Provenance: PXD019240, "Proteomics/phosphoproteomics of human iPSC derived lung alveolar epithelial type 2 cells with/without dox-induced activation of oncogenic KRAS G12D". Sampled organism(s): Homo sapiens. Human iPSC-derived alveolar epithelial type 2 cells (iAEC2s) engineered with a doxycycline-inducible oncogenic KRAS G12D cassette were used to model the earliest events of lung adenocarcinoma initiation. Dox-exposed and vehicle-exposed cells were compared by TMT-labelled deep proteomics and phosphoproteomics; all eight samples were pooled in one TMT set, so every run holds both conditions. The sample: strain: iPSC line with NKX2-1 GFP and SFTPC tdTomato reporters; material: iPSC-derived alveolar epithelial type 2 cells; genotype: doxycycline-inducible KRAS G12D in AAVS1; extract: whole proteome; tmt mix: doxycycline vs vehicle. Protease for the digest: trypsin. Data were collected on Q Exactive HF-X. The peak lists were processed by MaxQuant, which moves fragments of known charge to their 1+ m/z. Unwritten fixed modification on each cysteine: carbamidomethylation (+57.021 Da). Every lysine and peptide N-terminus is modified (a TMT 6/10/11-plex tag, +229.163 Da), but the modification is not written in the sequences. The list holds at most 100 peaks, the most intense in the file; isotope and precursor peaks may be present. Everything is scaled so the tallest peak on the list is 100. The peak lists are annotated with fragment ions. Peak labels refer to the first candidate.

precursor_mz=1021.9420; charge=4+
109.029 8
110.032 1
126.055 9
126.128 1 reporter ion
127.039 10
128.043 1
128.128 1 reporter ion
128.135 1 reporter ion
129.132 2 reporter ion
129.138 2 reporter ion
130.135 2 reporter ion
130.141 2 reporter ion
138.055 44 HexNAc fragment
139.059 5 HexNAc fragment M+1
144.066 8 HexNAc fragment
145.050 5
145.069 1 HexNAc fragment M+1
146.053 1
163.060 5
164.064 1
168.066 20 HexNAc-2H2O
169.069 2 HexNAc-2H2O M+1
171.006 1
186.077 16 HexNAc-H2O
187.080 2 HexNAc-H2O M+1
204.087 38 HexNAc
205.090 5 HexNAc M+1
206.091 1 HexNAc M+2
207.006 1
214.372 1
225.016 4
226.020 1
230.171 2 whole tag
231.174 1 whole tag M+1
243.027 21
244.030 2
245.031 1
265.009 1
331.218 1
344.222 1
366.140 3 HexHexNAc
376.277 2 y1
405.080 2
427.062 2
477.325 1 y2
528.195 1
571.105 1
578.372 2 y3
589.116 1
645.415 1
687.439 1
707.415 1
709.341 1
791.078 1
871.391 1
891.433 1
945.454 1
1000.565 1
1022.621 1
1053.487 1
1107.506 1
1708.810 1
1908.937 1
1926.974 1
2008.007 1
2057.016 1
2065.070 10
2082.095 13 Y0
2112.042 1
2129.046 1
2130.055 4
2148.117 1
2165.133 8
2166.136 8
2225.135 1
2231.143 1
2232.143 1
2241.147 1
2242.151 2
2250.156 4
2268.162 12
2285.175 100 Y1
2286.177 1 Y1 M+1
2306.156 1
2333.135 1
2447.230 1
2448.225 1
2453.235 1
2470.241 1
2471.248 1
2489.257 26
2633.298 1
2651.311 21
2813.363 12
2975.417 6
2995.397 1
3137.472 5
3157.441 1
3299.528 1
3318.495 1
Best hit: TLSRPSETCNETTK carrying about 2002 Da of N-glycan of unsettled composition, taking the precursor as the M+1 isotope peak [0.90]